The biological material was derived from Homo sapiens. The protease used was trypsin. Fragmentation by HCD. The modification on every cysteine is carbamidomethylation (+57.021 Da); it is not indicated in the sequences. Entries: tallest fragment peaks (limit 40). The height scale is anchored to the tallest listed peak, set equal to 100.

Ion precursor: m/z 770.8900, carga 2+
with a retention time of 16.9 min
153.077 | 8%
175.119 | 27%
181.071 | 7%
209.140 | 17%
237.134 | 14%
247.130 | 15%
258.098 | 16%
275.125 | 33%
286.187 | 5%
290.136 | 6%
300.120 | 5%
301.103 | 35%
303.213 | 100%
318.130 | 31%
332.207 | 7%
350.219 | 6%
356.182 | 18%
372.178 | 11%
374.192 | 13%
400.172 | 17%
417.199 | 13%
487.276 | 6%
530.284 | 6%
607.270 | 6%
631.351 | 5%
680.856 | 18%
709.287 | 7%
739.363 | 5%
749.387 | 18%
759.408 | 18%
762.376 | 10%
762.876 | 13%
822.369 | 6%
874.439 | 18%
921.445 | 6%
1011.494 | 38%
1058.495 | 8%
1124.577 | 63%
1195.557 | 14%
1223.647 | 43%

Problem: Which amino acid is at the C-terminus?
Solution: The residue is arginine (R).

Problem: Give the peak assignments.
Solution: 153.077 is a1, 175.119 is y1, 181.071 is b1, 209.140 is int. HV-CO, 237.134 is int. HV, 286.187 is y2-NH3, 290.136 is a2, 300.120 is b2-H2O, 303.213 is y2, 318.130 is b2, 350.219 is int. HVL, 417.199 is b3, 487.276 is int. HVLH, 530.284 is b4, 631.351 is y5, 680.856 is y11++, 759.408 is y6, 762.376 is parent-NH3++, 762.876 is parent-NH3++ isotope, 874.439 is y7, 1011.494 is y8, 1124.577 is y9, 1223.647 is y10

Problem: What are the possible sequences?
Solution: (+43.01)-HHVLHDQNVDKR, secure